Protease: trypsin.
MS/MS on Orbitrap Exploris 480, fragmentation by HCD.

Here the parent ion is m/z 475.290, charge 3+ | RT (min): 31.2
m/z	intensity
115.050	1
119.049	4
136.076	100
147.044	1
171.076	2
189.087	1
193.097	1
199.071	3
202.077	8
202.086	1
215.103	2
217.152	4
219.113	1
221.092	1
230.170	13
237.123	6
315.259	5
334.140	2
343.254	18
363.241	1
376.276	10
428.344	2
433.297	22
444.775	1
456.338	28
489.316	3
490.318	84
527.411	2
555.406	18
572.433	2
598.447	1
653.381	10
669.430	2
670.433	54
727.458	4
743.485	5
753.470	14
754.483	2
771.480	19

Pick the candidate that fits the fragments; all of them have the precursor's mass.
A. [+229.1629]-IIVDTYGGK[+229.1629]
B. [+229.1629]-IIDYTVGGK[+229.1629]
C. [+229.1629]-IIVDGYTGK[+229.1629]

Option A. The matched b and y ions number 10 for A, 6 for B and 8 for C.

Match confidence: 99%
Interpreted peaks: GG internal 115.05 | imm Y 136.08 | YG-CO internal 193.10 | VD internal 215.10 | y2++ 217.15 | YG internal 221.09 | whole tag 230.17 | a1 315.26 | b1 343.25 | y1 376.28 | a2 428.34 | y2 433.30 | b2 456.34 | y3 490.32 | a3 527.41 | b3 555.41 | y4 653.38 | b4 670.43 | a5 743.49 | b5-H2O 753.47 | b5 771.48